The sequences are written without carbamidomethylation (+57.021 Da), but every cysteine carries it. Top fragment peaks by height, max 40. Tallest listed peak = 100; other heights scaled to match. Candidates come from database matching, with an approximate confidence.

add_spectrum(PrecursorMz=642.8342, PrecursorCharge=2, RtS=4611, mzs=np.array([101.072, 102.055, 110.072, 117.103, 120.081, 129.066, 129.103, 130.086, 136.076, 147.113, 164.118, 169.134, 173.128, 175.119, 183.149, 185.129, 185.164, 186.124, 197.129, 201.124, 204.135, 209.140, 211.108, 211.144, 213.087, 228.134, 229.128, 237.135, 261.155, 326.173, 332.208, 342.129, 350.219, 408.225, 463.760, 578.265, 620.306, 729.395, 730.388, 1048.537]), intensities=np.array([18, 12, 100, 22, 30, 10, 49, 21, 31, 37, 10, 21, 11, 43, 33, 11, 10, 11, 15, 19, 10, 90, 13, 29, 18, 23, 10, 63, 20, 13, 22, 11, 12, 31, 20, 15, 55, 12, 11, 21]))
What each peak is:
  147.113 y1
  204.135 y2
  261.155 y3
  408.225 y4
  620.306 y6
  1048.537 y10
  237.135 b2
  350.219 b3
  129.103 y1-H2O
  130.086 y1-NH3
  186.124 y2-H2O
  332.208 b3-H2O
  209.140 a2
  173.128 int. LS-CO
  201.124 int. LS
  213.087 int. DP
  110.072 H immonium
  120.081 F immonium
Plausible peptides:
* HVLLSDPDFGGK (confidence 0.99)
Precursor mass error: +2.2 ppm
Cleavages seen: 7 of 11
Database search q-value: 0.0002
Taxon: Caenorhabditis elegans
Measured neutral mass: 1283.654 Da
Residues whose order the peaks leave open: H1-V2, L4-D6, P7-D8

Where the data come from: Organisms in this study: Caenorhabditis elegans and Homo sapiens. Digestion was done with trypsin. Recorded with HCD fragmentation (instrument: Q Exactive HF).